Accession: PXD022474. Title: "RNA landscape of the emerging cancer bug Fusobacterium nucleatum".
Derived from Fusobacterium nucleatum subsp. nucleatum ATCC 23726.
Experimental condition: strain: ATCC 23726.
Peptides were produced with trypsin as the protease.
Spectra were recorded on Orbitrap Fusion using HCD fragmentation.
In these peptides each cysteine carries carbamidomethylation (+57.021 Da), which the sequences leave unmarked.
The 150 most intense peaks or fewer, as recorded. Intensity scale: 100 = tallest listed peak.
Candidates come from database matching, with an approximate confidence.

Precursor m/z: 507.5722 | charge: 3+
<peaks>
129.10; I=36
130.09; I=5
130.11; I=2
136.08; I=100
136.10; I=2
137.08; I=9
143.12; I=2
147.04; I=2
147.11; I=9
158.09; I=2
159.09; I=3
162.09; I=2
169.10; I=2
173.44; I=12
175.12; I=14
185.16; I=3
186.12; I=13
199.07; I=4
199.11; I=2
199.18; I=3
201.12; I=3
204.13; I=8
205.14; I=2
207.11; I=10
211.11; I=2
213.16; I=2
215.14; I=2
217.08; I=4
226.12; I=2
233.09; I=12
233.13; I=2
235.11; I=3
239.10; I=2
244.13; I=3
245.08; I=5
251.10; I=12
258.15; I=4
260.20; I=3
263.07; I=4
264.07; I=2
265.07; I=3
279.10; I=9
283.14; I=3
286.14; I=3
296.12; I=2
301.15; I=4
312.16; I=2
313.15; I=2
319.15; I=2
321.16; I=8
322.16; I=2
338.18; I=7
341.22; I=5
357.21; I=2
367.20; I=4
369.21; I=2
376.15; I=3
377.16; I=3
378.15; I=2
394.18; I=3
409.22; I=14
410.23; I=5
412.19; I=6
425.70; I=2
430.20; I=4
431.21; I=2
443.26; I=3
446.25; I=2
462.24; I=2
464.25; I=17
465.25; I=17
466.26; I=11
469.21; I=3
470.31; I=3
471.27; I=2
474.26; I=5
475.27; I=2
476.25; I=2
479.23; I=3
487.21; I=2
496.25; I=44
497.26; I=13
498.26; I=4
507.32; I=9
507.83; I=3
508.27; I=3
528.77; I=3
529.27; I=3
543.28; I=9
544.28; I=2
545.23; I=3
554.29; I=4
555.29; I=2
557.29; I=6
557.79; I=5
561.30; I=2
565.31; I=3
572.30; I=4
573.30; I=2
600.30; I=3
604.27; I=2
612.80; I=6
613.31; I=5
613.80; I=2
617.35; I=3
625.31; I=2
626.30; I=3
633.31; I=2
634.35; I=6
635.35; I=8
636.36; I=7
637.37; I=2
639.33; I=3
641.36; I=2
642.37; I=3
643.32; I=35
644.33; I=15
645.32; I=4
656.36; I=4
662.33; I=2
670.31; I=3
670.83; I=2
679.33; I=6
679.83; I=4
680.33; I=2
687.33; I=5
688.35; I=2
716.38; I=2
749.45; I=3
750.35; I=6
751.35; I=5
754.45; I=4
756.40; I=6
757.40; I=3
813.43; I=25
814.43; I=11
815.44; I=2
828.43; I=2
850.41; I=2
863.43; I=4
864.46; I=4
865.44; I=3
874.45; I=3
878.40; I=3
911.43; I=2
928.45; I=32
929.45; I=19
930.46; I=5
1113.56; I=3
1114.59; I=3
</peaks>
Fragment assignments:
175.12,y(1)+
338.18,y(2)+
409.22,y(3)+
496.25,y(4)+
643.32,y(5)+
756.40,y(6)+
813.43,y(7)+
928.45,y(8)+
528.77,y(9)++
1113.56,y(10)+
557.29,y(10)++
679.33,y(12)++
279.10,b(2)+
878.40,b(8)+
158.09,y(1)-NH3+
321.16,y(2)-NH3+
479.23,y(4)-NH3+
625.31,y(5)-H2O+
626.30,y(5)-NH3+
313.15,y(5)-H2O++
911.43,y(8)-NH3+
612.80,y(11)-H2O++
670.31,y(12)-H2O++
251.10,a(2)+
186.12,internal GK
207.11,internal FS-CO
217.08,internal DE-CO
235.11,internal FS
244.13,internal KD
245.08,internal DE
301.15,internal GKD
430.20,internal DEGK
469.21,internal FSAY
136.08,imm(Y)
137.08,imm(Y) M+1
410.23,y(3)+ M+1
497.26,y(4)+ M+1
498.26,y(4)+ M+2
529.27,y(9)++ M+1
557.79,y(10)++ M+1
613.31,y(11)-H2O++ M+1
644.33,y(5)+ M+1
679.83,y(12)++ M+1
680.33,y(12)++ M+2
757.40,y(6)+ M+1
814.43,y(7)+ M+1
815.44,y(7)+ M+2
929.45,y(8)+ M+1
930.46,y(8)+ M+2
Peptide: YDEGKDGLFSAYR (high)
Modifications: none
Molecular formula: C68H97N17O23
Theoretical neutral mass: 1519.6943 Da
Explained intensity: 55%
Backbone bonds with an ion: 12 of 12
From protein: MORN repeat protein (HMPREF0397_0588, D5RBK3)
Organism: Fusobacterium nucleatum
Precursor neutral mass: 1519.695 Da